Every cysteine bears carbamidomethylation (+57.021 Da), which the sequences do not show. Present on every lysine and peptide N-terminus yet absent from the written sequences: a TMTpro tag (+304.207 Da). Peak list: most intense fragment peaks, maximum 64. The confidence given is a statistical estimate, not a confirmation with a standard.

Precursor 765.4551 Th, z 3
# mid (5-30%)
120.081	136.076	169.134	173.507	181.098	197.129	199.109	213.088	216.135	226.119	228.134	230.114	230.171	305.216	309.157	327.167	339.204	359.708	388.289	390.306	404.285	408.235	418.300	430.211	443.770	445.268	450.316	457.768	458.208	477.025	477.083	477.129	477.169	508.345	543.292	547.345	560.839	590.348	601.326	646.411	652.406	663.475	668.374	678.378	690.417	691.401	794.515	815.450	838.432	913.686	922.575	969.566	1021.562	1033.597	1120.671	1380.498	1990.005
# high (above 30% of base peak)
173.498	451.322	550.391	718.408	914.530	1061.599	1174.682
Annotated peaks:
451.32  y1 +K
550.39  y2 +V
663.48  y3 +L
794.52  y4 +M
922.58  y5 +Q
1120.67  y7 +PT
560.84  y7++
418.30  b1 +L
590.35  b3 +GD
718.41  b4 +Q
914.53  b6 +PV
1061.60  b7 +F
1174.68  b8 +L
390.31  a1
690.42  a4
1033.60  a7
169.13  int. PV-CO
181.10  int. PT-H2O
197.13  int. PV
199.11  int. PT
226.12  int. QP
230.11  int. TQ
309.16  int. PTQ-H2O
327.17  int. PTQ
458.21  int. PTQM
120.08  imm. F
305.22  cleaved tag
Proposed peptide: LGDQPVFLPTQMLVK 99%
Calculated monoisotopic mass: 2293.3365 Da
Mass error: +3.0 ppm
Matched intensity: 64%
Bonds covered: 11 of 14
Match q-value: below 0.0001
Protein: Tyrosine-protein kinase receptor UFO (Axl, Q00993)
Position in protein: 631-645
Neutral mass: 2293.343 Da

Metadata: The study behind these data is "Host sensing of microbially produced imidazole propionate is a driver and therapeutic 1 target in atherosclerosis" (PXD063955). Organism of origin: Mus musculus. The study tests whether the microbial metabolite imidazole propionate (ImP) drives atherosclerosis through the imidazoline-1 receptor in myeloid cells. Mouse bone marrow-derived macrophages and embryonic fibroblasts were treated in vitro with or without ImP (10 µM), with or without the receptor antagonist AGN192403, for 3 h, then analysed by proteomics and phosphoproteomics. Cleaved with trypsin. Fragmentation was carried out by HCD, with Orbitrap Fusion as the instrument.